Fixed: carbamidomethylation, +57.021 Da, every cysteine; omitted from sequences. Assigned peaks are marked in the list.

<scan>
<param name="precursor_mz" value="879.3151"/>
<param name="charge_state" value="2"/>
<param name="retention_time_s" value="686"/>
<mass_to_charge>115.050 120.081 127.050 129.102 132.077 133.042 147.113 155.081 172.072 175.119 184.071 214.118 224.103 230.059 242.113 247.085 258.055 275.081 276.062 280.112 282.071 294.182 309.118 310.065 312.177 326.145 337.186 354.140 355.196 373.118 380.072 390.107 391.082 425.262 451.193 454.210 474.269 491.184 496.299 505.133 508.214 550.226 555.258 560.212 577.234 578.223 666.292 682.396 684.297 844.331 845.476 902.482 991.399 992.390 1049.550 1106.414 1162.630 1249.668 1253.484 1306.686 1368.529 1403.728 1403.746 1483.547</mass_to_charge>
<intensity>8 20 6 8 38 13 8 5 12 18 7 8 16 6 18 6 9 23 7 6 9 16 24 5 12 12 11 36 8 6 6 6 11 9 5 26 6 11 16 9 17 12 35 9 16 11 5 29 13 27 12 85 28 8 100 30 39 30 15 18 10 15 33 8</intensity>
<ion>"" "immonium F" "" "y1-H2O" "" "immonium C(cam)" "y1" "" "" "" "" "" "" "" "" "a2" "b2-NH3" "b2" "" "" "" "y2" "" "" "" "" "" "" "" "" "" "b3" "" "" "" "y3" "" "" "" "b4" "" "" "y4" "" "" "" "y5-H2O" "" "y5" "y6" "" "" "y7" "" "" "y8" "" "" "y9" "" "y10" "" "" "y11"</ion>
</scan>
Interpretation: NCDDFDFCETCFK
Assignment confidence: 0.99
Modifications: only the fixed ones | Formula: C73H100N18O27S3 | Precursor mass error: -0.6 ppm | Intensity explained: 29% | Cleavages seen: 11 of 12 | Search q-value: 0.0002 | Precursor neutral mass: 1756.616 Da

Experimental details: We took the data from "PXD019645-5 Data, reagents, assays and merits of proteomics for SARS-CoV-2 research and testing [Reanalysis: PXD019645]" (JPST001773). Proteolysis was carried out with trypsin. Acquisition was done on Orbitrap Fusion Lumos.